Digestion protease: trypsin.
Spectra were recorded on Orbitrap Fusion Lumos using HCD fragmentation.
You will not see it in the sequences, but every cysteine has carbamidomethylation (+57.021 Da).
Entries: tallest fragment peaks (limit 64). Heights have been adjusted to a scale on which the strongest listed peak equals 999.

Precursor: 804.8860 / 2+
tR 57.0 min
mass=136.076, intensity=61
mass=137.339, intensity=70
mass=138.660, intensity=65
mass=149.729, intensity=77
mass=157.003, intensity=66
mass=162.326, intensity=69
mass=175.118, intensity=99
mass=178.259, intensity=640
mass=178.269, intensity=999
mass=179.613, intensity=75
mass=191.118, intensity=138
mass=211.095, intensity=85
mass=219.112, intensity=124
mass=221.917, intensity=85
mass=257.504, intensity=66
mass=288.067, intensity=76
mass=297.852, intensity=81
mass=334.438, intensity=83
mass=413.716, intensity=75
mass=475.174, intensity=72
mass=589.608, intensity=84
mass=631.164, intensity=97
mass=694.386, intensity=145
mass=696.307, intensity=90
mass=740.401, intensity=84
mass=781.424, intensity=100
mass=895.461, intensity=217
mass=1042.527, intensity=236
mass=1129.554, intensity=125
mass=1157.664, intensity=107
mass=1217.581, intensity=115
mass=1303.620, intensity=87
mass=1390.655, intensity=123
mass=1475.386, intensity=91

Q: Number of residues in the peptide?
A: It contains 15 residues.

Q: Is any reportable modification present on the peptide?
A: No, none.

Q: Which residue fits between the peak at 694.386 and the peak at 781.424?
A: A residue mass of 87.032, that of serine (S), matches the observed gap of 87.038.

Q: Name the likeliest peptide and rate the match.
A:
1. AFSSSSFNSSAFLTR, probability 99%

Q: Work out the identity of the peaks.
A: 175.118 y_1; 694.386 y_6; 781.424 y_7; 895.461 y_8; 1042.527 y_9; 1129.554 y_10; 1303.620 y_12; 1390.655 y_13; 219.112 b_2; 191.118 a_2

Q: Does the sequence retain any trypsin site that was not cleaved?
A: The peptide contains none.

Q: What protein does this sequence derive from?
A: Ran GTPase-activating protein 1 (RANGAP1, A0A096NKA4, Papio anubis), residues 541 to 555.

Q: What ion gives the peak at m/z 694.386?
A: The peak at m/z 694.386 is y_6: the last 6 residues (SAFLTR), charge 1+.